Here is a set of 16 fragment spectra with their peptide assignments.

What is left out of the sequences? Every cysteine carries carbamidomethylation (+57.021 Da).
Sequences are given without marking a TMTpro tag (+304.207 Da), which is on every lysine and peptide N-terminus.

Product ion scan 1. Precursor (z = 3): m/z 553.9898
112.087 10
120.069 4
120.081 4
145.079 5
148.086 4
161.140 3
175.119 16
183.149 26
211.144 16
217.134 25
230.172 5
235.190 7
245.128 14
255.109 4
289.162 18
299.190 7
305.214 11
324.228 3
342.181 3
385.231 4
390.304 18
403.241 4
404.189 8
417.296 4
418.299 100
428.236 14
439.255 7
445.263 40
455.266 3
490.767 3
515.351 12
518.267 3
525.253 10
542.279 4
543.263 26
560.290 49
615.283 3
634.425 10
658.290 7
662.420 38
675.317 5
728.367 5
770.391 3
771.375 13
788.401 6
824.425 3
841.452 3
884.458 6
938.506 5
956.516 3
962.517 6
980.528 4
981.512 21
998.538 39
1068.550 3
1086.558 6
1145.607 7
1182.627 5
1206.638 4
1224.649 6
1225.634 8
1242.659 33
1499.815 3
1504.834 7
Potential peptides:
- LPFPIIDDRNR | 99%
Annotated peaks:
y1: 175.119
y2: 289.162
y3: 445.263
y4: 560.290
y5: 675.317
y6: 788.401
y8: 998.538
y9: 1145.607
y10: 1242.659
b1: 418.299
b2: 515.351
b3: 662.420
y3-NH3: 428.236
y4-H2O: 542.279
y4-NH3: 543.263
y5-NH3: 658.290
y6-H2O: 770.391
y6-NH3: 771.375
y7-NH3: 884.458
y8-H2O: 980.528
y8-NH3: 981.512
y8-H2O++: 490.767
y10-H2O: 1224.649
y10-NH3: 1225.634
a1: 390.304
a3: 634.425
int. PI-CO: 183.149
int. PI: 211.144
int. PF-CO: 217.134
int. PF: 245.128
int. PII: 324.228
int. PFP: 342.181
int. PIID: 439.255
int. PFPI: 455.266
immonium R-NH3: 112.087
immonium F: 120.081
whole tag: 305.214

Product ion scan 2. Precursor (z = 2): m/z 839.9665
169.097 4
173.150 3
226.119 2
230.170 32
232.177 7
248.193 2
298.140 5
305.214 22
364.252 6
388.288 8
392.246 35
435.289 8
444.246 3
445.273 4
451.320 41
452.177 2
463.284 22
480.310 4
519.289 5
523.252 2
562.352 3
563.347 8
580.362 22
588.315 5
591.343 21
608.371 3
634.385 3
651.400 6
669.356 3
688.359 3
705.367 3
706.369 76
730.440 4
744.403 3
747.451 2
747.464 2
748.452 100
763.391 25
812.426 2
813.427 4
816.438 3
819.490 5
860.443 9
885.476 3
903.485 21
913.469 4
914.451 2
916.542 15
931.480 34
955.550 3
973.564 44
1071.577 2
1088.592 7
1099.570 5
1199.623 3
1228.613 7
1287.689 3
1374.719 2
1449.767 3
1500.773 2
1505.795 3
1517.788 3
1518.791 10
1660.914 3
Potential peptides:
- SAQDGPAPAEK | 99%
Annotated peaks:
y1: 451.320
y2: 580.362
y3: 651.400
y4: 748.452
y5: 819.490
y6: 916.542
y7: 973.564
y8: 1088.592
y10: 1287.689
b1: 392.246
b2: 463.284
b3: 591.343
b4: 706.369
b5: 763.391
b6: 860.443
b7: 931.480
b9: 1099.570
b10: 1228.613
y2-H2O: 562.352
y4-H2O: 730.440
y7-H2O: 955.550
y9-NH3: 1199.623
b2-H2O: 445.273
b4-H2O: 688.359
b7-H2O: 913.469
b7-NH3: 914.451
a1: 364.252
a2: 435.289
a3: 563.347
a7: 903.485
a9: 1071.577
int. PA: 169.097
int. GPA: 226.119
int. PAE: 298.140
whole tag: 305.214

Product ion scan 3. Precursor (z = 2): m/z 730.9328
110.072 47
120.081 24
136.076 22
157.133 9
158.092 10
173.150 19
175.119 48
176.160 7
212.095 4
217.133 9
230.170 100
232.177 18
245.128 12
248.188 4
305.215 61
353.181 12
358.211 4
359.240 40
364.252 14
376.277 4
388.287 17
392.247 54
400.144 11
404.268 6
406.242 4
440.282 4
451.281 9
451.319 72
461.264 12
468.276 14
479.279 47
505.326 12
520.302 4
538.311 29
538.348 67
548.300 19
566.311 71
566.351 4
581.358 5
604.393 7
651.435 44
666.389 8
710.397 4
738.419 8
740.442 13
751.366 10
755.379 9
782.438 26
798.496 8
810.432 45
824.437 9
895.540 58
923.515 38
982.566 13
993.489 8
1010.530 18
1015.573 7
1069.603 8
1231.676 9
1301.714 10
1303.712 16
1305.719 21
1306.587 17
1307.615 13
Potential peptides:
- SSSPFLSK | 99%
Annotated peaks:
y1: 451.319
y2: 538.348
y3: 651.435
y4: 798.496
y7: 1069.603
b1: 392.247
b2: 479.279
b3: 566.311
b5: 810.432
b6: 923.515
b2-H2O: 461.264
b3-H2O: 548.300
a1: 364.252
a2: 451.281
a3: 538.311
a5: 782.438
int. PF-CO: 217.133
int. PF: 245.128
int. PFL: 358.211
immonium F: 120.081
whole tag: 305.215

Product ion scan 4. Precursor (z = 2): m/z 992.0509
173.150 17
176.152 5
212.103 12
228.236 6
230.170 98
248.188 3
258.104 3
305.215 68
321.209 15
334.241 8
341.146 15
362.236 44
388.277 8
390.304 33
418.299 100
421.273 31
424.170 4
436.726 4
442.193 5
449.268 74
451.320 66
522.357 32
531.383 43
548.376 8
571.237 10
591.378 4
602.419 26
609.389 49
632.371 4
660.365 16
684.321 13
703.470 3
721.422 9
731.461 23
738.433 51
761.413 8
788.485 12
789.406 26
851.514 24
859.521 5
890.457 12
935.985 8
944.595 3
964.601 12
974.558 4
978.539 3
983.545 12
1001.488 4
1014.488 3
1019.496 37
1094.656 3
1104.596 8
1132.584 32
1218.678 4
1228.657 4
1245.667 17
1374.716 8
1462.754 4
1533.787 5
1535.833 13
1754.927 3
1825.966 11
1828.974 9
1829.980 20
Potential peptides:
- GSPNETELIESAK | 99%
Annotated peaks:
y1: 451.320
y2: 522.357
y3: 609.389
y4: 738.433
y5: 851.514
y6: 964.601
b1: 362.236
b2: 449.268
b4: 660.365
b5: 789.406
b6: 890.457
b7: 1019.496
b8: 1132.584
b9: 1245.667
b10: 1374.716
y3-H2O: 591.378
b7-H2O: 1001.488
a1: 334.241
a2: 421.273
a4: 632.371
a5: 761.413
int. PN: 212.103
int. PNE: 341.146
int. PNET: 442.193
int. PNETE: 571.237
int. PNETEL: 684.321
whole tag: 305.215

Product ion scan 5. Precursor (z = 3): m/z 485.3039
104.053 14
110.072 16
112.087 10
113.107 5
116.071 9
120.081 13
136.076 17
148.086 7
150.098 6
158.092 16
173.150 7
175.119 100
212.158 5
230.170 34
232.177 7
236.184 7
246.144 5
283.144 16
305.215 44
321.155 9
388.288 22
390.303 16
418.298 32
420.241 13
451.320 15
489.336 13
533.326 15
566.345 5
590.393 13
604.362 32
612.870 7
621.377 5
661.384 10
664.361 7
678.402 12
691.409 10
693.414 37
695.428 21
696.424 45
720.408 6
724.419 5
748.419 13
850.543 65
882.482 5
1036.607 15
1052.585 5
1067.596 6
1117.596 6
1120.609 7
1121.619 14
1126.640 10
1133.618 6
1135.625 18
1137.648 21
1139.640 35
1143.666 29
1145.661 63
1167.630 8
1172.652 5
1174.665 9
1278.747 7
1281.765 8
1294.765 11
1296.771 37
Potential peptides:
- IADGSVKR | 99%
Annotated peaks:
y1: 175.119
y5: 850.543
y7: 1036.607
b1: 418.298
b2: 489.336
b3: 604.362
b4: 661.384
b5: 748.419
y1-NH3: 158.092
y2-NH3: 590.393
a1: 390.303
immonium R-NH3: 112.087
whole tag: 305.215

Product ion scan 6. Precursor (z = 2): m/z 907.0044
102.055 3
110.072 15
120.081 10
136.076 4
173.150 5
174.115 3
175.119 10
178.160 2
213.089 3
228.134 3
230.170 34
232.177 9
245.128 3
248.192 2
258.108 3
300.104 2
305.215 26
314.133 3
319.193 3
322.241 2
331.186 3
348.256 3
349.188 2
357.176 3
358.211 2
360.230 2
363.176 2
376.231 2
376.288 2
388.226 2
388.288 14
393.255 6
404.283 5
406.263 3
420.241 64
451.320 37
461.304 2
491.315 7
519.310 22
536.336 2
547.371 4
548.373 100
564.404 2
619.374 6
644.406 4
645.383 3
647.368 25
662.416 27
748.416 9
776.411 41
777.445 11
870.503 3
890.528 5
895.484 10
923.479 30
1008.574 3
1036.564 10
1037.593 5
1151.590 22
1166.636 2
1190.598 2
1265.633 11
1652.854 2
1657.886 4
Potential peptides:
- DVQEFIDNPK | 99%
Annotated peaks:
y1: 451.320
y2: 548.373
y3: 662.416
y4: 777.445
y5: 890.528
y6: 1037.593
y7: 1166.636
b1: 420.241
b2: 519.310
b3: 647.368
b4: 776.411
b5: 923.479
b6: 1036.564
b7: 1151.590
b8: 1265.633
y3-H2O: 644.406
y3-NH3: 645.383
a2: 491.315
a3: 619.374
a4: 748.416
a5: 895.484
a6: 1008.574
int. VQ: 228.134
int. QE: 258.108
int. VQE: 357.176
immonium E: 102.055
immonium F: 120.081
whole tag: 305.215

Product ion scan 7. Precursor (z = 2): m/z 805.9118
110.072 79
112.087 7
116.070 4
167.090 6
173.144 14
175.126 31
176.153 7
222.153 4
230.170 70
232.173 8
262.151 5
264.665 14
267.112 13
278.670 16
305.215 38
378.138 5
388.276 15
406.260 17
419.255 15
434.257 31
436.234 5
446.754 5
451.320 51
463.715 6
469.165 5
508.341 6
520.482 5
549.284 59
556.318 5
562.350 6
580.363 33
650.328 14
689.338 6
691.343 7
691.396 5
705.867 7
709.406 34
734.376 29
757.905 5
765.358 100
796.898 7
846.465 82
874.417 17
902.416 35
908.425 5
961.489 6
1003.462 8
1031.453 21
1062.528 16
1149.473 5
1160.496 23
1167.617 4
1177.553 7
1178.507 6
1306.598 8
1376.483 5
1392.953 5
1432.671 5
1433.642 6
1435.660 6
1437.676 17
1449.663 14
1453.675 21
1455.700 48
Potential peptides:
- EDTDHEEK | 99%
Annotated peaks:
y1: 451.320
y2: 580.363
y3: 709.406
y4: 846.465
y5: 961.489
y6: 1062.528
y7: 1177.553
b1: 434.257
b2: 549.284
b3: 650.328
b4: 765.358
b5: 902.416
b6: 1031.453
b7: 1160.496
y2-H2O: 562.350
y3-H2O: 691.396
a1: 406.260
a5: 874.417
a6: 1003.462
precursor-H2O++: 796.898
int. DTDH: 469.165
immonium H: 110.072
whole tag: 305.215

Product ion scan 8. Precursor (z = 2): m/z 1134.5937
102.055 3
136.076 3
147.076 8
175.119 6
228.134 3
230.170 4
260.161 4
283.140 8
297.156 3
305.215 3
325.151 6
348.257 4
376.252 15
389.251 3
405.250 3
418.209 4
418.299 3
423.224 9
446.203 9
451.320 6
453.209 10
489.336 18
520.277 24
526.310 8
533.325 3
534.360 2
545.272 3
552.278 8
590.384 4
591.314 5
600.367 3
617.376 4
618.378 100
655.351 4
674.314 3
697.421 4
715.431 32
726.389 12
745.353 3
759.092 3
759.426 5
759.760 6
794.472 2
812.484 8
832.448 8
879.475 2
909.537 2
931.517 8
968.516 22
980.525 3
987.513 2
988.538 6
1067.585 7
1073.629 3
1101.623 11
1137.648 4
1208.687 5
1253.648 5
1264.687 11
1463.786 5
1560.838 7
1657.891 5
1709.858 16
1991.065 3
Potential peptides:
- LDNGQVGLYPANYVEAIQ | 99%
Annotated peaks:
y1: 147.076
y2: 260.161
b1: 418.299
b2: 533.325
b5: 832.448
b6: 931.517
b7: 988.538
b8: 1101.623
b9: 1264.687
a8: 1073.629
immonium E: 102.055
immonium Y: 136.076
whole tag: 305.215

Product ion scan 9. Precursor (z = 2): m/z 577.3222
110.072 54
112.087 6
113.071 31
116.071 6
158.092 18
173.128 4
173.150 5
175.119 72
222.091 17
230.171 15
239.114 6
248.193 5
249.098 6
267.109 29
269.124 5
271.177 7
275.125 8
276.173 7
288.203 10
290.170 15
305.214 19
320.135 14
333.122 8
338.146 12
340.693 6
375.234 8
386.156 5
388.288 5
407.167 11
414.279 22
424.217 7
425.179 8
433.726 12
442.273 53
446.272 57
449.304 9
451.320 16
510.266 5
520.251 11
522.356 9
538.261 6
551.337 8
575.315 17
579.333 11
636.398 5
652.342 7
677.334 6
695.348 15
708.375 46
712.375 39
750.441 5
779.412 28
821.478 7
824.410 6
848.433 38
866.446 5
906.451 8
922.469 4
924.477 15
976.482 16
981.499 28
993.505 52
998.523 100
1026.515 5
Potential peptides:
- HHEASIR | 99%
Annotated peaks:
y1: 175.119
y2: 288.203
y3: 375.234
y4: 446.272
y5: 575.315
y6: 712.375
b1: 442.273
b2: 579.333
b3: 708.375
b4: 779.412
b5: 866.446
b5++: 433.726
y1-NH3: 158.092
y2-NH3: 271.177
y6-NH3: 695.348
b5-H2O: 848.433
a1: 414.279
a2: 551.337
int. HE-CO: 239.114
int. HE-H2O: 249.098
int. HE: 267.109
int. HEA-H2O: 320.135
int. HEA: 338.146
int. HEAS: 425.179
immonium H: 110.072
immonium R-NH3: 112.087
whole tag: 305.214

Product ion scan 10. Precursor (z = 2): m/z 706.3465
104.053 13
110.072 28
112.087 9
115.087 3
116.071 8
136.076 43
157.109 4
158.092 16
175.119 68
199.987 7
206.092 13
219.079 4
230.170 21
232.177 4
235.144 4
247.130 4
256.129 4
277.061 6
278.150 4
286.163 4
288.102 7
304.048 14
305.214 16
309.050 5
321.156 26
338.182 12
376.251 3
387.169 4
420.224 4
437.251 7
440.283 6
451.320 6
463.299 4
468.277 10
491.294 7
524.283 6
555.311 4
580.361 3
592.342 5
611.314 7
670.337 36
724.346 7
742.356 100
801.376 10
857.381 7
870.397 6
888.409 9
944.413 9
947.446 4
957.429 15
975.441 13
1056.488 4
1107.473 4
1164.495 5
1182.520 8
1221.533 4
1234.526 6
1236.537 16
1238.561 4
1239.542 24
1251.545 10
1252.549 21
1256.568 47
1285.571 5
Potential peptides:
- YSDMSSVYR | 99%
Annotated peaks:
y1: 175.119
y2: 338.182
y3: 437.251
y4: 524.283
y5: 611.314
y6: 742.356
y7: 857.381
y8: 944.413
b1: 468.277
b2: 555.311
b3: 670.337
b4: 801.376
b5: 888.409
b6: 975.441
y1-H2O: 157.109
y1-NH3: 158.092
y2-NH3: 321.156
y3-NH3: 420.224
y6-H2O: 724.346
b5-H2O: 870.397
b6-H2O: 957.429
a1: 440.283
a6: 947.446
int. MS: 219.079
immonium M: 104.053
immonium R-NH3: 112.087
immonium Y: 136.076
whole tag: 305.214

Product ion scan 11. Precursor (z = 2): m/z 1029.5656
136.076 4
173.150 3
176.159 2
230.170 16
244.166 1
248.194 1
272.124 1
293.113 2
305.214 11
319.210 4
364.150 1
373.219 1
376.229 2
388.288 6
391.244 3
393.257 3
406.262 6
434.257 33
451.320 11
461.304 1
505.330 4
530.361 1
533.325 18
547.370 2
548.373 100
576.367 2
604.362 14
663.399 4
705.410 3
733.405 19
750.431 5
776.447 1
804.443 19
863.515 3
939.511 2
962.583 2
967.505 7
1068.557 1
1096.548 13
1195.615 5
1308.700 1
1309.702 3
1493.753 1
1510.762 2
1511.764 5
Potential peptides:
- EVAEAYEVLSDPK | 99%
Annotated peaks:
y1: 451.320
y2: 548.373
y3: 663.399
y4: 750.431
y5: 863.515
y6: 962.583
b1: 434.257
b2: 533.325
b3: 604.362
b4: 733.405
b5: 804.443
b6: 967.505
b7: 1096.548
b8: 1195.615
b9: 1308.700
b11: 1510.762
y2-H2O: 530.361
a1: 406.262
a2: 505.330
a3: 576.367
a4: 705.410
a5: 776.447
a6: 939.511
a7: 1068.557
int. AEA: 272.124
int. YE: 293.113
int. EAY: 364.150
immonium Y: 136.076
whole tag: 305.214

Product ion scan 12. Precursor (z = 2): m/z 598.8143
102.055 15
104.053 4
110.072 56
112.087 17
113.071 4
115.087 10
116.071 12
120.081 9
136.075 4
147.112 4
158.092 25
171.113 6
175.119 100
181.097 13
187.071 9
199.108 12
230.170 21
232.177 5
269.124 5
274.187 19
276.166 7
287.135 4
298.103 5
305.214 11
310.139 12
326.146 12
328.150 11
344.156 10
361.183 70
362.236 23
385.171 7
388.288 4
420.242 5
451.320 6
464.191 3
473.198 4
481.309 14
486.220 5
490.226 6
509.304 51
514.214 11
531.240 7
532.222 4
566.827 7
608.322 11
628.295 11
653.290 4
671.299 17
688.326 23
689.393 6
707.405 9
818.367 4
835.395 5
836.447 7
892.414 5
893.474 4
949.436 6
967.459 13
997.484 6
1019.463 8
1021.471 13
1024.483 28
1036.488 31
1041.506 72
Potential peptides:
- GFPTEGER | 99%
Annotated peaks:
y1: 175.119
y3: 361.183
y4: 490.226
y6: 688.326
y7: 835.395
b1: 362.236
b2: 509.304
b4: 707.405
b5: 836.447
b6: 893.474
y1-NH3: 158.092
y2-NH3: 287.135
y3-NH3: 344.156
y4-NH3: 473.198
y6-NH3: 671.299
y7-NH3: 818.367
b4-H2O: 689.393
a2: 481.309
int. PT-CO: 171.113
int. PT-H2O: 181.097
int. EG: 187.071
int. PT: 199.108
int. PTE-H2O: 310.139
int. PTE: 328.150
int. PTEG: 385.171
int. PTEGE: 514.214
immonium E: 102.055
immonium R-NH3: 112.087
immonium F: 120.081
whole tag: 305.214

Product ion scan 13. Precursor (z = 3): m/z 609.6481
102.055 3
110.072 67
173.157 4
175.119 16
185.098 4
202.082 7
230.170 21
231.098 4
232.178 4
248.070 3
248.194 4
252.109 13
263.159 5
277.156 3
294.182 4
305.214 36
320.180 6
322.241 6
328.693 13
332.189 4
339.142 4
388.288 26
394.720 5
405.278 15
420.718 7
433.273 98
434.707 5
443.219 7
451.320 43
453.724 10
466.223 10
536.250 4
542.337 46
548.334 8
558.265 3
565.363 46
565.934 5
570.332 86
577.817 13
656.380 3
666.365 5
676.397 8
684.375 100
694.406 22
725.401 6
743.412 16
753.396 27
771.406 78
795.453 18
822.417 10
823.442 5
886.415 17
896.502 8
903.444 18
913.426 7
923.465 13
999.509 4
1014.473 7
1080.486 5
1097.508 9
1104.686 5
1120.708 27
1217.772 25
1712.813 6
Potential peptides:
- QHNSCTTENK | 99%
Annotated peaks:
y1: 451.320
y2: 565.363
y3: 694.406
y4: 795.453
y5: 896.502
b1: 433.273
b2: 570.332
b3: 684.375
b4: 771.406
b5++: 466.223
y2-NH3: 548.334
y3-H2O: 676.397
b2-NH3++: 277.156
b3-H2O: 666.365
b4-H2O: 753.396
b5-H2O: 913.426
b6-H2O: 1014.473
b7-H2O++: 558.265
a1: 405.278
a2: 542.337
a3: 656.380
a4: 743.412
int. NS: 202.082
int. TE: 231.098
int. SC: 248.070
int. HN: 252.109
int. HNS: 339.142
immonium E: 102.055
immonium H: 110.072
whole tag: 305.214

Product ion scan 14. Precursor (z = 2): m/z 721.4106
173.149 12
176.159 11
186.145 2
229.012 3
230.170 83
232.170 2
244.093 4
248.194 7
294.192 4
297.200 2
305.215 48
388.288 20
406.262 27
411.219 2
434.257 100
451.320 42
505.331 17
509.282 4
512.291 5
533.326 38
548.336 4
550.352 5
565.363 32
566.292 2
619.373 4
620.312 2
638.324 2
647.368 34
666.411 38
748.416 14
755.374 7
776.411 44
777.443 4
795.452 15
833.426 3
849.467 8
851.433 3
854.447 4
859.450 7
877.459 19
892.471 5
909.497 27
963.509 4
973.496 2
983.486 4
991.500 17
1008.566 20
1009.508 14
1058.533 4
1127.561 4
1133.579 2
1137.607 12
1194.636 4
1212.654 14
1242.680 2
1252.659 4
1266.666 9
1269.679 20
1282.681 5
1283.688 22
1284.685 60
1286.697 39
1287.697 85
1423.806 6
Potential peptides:
- EVNETNK | 99%
Annotated peaks:
y1: 451.320
y2: 565.363
y3: 666.411
y4: 795.452
y5: 909.497
y6: 1008.566
b1: 434.257
b2: 533.326
b3: 647.368
b4: 776.411
b5: 877.459
b6: 991.500
y2-NH3: 548.336
y4-H2O: 777.443
y5-NH3: 892.471
b5-H2O: 859.450
b6-H2O: 973.496
a1: 406.262
a2: 505.331
a3: 619.373
a4: 748.416
a5: 849.467
a6: 963.509
int. NE: 244.093
whole tag: 305.215

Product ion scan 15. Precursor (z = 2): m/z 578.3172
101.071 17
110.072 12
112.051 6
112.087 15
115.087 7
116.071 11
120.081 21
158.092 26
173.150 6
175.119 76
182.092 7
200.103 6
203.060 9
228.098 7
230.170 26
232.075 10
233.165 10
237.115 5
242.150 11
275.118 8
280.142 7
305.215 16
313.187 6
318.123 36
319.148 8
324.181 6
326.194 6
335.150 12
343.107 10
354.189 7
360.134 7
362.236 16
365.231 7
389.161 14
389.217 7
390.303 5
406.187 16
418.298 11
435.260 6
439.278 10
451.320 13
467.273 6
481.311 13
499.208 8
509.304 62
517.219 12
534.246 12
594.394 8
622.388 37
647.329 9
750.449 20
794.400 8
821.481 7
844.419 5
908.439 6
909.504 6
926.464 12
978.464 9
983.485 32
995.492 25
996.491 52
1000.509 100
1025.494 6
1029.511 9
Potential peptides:
- GFIQACR | 99%
Annotated peaks:
y1: 175.119
y2: 335.150
y3: 406.187
y4: 534.246
y5: 647.329
y6: 794.400
b1: 362.236
b2: 509.304
b3: 622.388
b4: 750.449
b5: 821.481
y1-NH3: 158.092
y2-NH3: 318.123
y3-NH3: 389.161
y4-NH3: 517.219
a2: 481.311
a3: 594.394
int. QA: 200.103
int. AC: 232.075
int. IQ: 242.150
int. IQA: 313.187
int. QAC: 360.134
int. FIQ: 389.217
immonium Q: 101.071
immonium R-NH3: 112.087
immonium F: 120.081
whole tag: 305.215

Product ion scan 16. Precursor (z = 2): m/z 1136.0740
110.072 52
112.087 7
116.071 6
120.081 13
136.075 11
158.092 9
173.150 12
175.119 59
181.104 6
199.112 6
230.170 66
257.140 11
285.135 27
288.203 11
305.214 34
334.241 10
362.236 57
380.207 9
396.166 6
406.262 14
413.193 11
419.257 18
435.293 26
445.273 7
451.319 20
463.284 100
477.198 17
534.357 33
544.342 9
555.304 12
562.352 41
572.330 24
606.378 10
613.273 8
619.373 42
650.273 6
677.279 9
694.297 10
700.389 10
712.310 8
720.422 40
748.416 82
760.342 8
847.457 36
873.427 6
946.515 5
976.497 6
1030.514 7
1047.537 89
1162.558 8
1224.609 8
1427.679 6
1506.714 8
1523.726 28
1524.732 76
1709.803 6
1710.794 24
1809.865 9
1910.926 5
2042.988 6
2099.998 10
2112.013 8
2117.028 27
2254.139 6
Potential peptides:
- GTVGEPTYDAEFQHFLR | 99%
Annotated peaks:
y1: 175.119
y2: 288.203
y4: 572.330
y5: 700.389
y6: 847.457
y7: 976.497
y8: 1047.537
y9: 1162.558
y12: 1523.726
y14: 1709.803
b1: 362.236
b2: 463.284
b3: 562.352
b4: 619.373
b5: 748.416
b7: 946.515
b9: 1224.609
y1-NH3: 158.092
y4-NH3: 555.304
y8-NH3: 1030.514
y12-NH3: 1506.714
b2-H2O: 445.273
b3-H2O: 544.342
a1: 334.241
a2: 435.293
a3: 534.357
a5: 720.422
int. HF-CO: 257.140
int. HF: 285.135
int. FQH: 413.193
int. PTYD: 477.198
int. PTYDAE: 677.279
immonium H: 110.072
immonium R-NH3: 112.087
immonium F: 120.081
immonium Y: 136.075
whole tag: 305.214

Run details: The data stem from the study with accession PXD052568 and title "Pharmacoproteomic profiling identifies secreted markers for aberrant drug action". Organism(s): Homo sapiens. The protease here was trypsin.